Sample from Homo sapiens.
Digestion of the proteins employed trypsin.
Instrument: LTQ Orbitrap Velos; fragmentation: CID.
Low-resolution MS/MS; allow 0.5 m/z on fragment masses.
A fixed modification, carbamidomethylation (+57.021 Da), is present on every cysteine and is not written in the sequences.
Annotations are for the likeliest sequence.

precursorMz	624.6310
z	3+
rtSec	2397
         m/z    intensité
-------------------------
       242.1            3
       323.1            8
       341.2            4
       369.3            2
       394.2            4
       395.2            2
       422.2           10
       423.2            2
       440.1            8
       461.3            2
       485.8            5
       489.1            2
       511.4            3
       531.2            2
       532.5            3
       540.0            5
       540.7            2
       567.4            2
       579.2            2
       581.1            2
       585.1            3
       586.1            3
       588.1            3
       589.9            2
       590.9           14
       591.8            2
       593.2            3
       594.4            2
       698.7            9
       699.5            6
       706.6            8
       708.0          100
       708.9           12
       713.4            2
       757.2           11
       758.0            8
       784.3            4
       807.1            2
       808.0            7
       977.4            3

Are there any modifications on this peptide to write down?
Reportable modification: yes; a heavy SILAC label on R18.

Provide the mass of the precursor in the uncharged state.
First m/z − 1.00728, then × 3: 1870.871 Da.

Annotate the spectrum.
708.0 = y13^2, 590.9 = y11^2, 757.2 = y14^2, 698.7 = y13-H2O^2, 440.1 = b5-H2O, 808.0 = y15^2, 784.3 = y7, 242.1 = y2, 585.1 = y5, 713.4 = y6

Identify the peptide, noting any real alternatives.
EGATVYATGTHAQVEDGR[Label:13C(6)15N(4)]
Match confidence: almost certain
Other candidates: none

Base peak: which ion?
The peak at m/z 708.0 is y13^2: the last 13 residues (YATGTHAQVEDGR), charge 2+.

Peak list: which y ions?
y2, y5, y6, y7, y11, y13, y14 and y15.

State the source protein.
Pyrroline-5-carboxylate reductase 1, mitochondrial (PYCR1, P32322), residues 130 to 147.

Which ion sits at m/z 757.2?
Assignment for m/z 757.2: y14^2, i.e. the last 14 residues (VYATGTHAQVEDGR), charge 2+.